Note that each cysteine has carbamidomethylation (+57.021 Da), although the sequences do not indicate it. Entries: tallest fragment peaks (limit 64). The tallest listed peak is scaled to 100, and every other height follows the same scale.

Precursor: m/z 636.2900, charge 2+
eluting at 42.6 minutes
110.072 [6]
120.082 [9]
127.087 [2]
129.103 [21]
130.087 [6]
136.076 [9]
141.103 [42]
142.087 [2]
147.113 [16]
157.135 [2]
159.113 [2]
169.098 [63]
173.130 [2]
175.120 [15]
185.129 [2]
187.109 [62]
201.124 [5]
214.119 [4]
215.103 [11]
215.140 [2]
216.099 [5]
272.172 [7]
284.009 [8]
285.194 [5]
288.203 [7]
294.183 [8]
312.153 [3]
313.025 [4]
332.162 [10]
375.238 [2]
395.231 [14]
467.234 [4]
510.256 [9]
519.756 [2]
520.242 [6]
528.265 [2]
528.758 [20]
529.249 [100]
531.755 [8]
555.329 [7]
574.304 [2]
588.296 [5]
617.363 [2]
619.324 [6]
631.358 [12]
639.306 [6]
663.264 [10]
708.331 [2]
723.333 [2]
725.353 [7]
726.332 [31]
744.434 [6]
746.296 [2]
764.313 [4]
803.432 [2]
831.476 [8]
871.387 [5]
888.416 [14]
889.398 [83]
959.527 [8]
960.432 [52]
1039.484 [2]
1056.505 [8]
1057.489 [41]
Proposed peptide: DVPAYSQ[Deamidated]DTFK
Confidence: 0.90
Modified residues: deamidation on Q7
Molecular formula: C57H82N12O21
Theoretical neutral mass: 1270.5717 Da
Mass error: -5.0 ppm
Taxon: Homo sapiens
Precursor neutral mass: 1270.565 Da
Labelled peaks:
147.113: y1+
294.183: y2+
395.231: y3+
510.256: y4+
639.306: y5+
726.332: y6+
889.398: y7+
960.432: y8+
1057.489: y9+
529.249: y9++
215.103: b2+
312.153: b3+
129.103: y1-H2O+
130.087: y1-NH3+
708.331: y6-H2O+
871.387: y7-H2O+
1039.484: y9-H2O+
520.242: y9-H2O++
187.109: a2+
141.103: int(PA-CO)
169.098: int(PA)
332.162: int(PAY)
663.264: int(PAYSQ[Deamidated]D)
120.082: imm(F)
136.076: imm(Y)

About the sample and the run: Organism of origin: Homo sapiens. The digestion used trypsin. Frag. method: HCD.